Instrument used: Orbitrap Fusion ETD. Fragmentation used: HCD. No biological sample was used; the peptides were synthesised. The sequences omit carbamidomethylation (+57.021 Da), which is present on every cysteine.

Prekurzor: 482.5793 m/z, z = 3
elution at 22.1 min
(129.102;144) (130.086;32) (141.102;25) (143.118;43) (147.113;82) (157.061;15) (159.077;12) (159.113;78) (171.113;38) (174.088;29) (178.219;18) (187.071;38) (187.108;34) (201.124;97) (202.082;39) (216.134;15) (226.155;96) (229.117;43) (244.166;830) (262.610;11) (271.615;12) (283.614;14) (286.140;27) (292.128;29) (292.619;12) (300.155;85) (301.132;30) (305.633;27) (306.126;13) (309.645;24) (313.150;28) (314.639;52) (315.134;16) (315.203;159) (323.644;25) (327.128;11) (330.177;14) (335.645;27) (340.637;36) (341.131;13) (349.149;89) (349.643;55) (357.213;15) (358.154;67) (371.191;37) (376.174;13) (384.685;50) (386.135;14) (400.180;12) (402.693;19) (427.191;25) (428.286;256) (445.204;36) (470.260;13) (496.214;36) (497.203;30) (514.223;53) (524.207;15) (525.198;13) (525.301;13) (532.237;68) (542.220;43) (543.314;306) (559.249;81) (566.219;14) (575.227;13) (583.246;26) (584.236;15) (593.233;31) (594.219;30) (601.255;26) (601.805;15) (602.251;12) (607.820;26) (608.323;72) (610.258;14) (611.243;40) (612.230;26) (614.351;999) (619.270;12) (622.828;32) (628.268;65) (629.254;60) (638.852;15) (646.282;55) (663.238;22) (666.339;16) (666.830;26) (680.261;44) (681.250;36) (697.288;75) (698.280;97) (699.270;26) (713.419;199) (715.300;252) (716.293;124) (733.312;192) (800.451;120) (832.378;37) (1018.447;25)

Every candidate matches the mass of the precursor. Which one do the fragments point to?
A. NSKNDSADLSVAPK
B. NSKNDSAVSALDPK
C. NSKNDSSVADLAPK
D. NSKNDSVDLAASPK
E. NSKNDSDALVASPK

NSKNDSSVADLAPK (C). Matching the b and y ions to the spectrum gives 12 for A, 12 for B, 19 for C, 11 for D and 11 for E.

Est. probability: 0.99
Peak labels: 614.351 is y6, 244.166 is y2, 543.314 is y5, 428.286 is y4, 715.300 is b7-H2O, 713.419 is y7, 733.312 is b7, 315.203 is y3, 129.102 is y1-H2O, 716.293 is b7-H2O 13C, 800.451 is y8, 201.124 is int(DL-CO), 226.155 is y2-H2O, 300.155 is int(ADL), 147.113 is y1, 559.249 is b5, 159.113 is int(SV-CO), 358.154 is b7-H2O++, 628.268 is b6-H2O, 629.254 is b6-NH3, 646.282 is b6, 314.639 is b6-H2O++, 229.117 is int(DL), 542.220 is b5-NH3, 143.118 is int(VA-CO), 202.082 is b2, 187.071 is int(AD), 171.113 is int(VA), 371.191 is int(ADLA), 832.378 is b8, 445.204 is int(SKND), 187.108 is int(SV), 130.086 is y1-NH3, 622.828 is y12++, 174.088 is a2, 313.150 is b3-NH3, 286.140 is int(VAD), 1018.447 is b10, 427.191 is b4-NH3, 323.644 is b6++, 315.134 is b6-NH3++, 666.339 is y13++, 216.134 is int(SK), 357.213 is y7++, 330.177 is b3, 525.301 is y5-H2O, 271.615 is b5-NH3++, 159.077 is int(AD-CO)